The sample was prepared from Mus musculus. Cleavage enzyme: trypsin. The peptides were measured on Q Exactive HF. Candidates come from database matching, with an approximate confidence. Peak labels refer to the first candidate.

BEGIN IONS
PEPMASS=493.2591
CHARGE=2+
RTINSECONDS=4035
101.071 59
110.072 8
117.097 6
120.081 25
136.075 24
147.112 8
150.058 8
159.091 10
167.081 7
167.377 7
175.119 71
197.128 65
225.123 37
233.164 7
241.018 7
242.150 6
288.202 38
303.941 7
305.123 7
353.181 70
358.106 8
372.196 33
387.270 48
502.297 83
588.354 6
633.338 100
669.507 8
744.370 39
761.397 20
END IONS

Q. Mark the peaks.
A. 175.119 y1 +R, 288.202 y2 +I, 387.270 y3 +V, 502.297 y4 +D, 633.338 y5 +M, 761.397 y6 +Q, 225.123 b2 +(-17.03)-QL, 353.181 b3 +Q, 744.370 y6-NH3, 372.196 y6-H2O++, 197.128 a2, 242.150 internal LQ, 101.071 imm(Q)

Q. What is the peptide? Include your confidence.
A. (-17.03)-QLQMDVIR
Match probability: 99%

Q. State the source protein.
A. Twinfilin-1 (Twf1, Q91YR1), residues 286 to 293.

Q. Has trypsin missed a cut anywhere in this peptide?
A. Missed cleavages: none.